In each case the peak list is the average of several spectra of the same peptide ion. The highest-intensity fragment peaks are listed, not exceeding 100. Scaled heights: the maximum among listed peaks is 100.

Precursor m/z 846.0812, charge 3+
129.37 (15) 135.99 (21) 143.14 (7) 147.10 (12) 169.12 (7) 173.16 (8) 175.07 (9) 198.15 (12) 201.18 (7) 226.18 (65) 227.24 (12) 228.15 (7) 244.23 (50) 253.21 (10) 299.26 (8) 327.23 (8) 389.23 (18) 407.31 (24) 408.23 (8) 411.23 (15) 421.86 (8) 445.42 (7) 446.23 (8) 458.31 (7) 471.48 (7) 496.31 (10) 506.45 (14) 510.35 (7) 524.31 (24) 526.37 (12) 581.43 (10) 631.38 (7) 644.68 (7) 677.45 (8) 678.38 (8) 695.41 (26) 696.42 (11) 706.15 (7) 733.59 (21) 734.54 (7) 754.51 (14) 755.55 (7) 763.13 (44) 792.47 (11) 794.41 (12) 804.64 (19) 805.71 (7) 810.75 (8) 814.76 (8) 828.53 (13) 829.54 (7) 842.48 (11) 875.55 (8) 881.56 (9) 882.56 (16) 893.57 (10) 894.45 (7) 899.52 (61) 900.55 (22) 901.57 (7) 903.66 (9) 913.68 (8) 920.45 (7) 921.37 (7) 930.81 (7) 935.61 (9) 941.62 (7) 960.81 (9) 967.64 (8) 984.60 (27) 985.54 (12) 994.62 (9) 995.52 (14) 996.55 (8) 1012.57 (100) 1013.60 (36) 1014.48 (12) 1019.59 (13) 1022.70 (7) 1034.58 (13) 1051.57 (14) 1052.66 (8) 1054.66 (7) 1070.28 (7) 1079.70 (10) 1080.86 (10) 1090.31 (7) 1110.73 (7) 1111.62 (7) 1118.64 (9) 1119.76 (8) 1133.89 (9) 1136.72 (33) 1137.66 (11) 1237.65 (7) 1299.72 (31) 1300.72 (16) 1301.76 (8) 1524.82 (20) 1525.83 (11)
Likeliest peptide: HDSAIGNFGIPQYGGSMAGAVVYPK
Certainty: 99%
Close rivals: none
Mods: none
Molecular formula: C114H170N30O34S
Calculated mass: 2535.2216 Da
Explained intensity: 65%
Cleavages seen: 19 of 24
Order taken from the database: H1-D2, S3-A4, P11-Q12, G19-V21
Assignments:
147.10  y1
244.23  y2
407.31  y3
506.45  y4
733.59  y7
804.64  y8
935.61  y9
1022.70  y10
1079.70  y11
1136.72  y12
1299.72  y13
1524.82  y15
763.13  y15++
253.21  b2
411.23  b4
524.31  b5
581.43  b6
695.41  b7
842.48  b8
421.86  b8++
899.52  b9
1012.57  b10
1237.65  b12
226.18  y2-H2O
389.23  y3-H2O
1118.64  y12-H2O
1054.66  y21-H2O++
1090.31  y22-H2O++
677.45  b7-H2O
881.56  b9-H2O
994.62  b10-H2O
995.52  b10-NH3
792.47  b16-H2O++
893.57  b18-H2O++
496.31  a5
984.60  a10
408.23  y3 iso1
696.42  b7 iso1
734.54  y7 iso1
805.71  y8 iso1
900.55  b9 iso1
996.55  b10-NH3 iso1
1013.60  b10 iso1
1119.76  y12-H2O iso1
1137.66  y12 iso1
1300.72  y13 iso1
1525.83  y15 iso1

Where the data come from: The material is from Zea mays. Fragmentation type: HCD. Expect fragment mass errors of up to 0.5 m/z.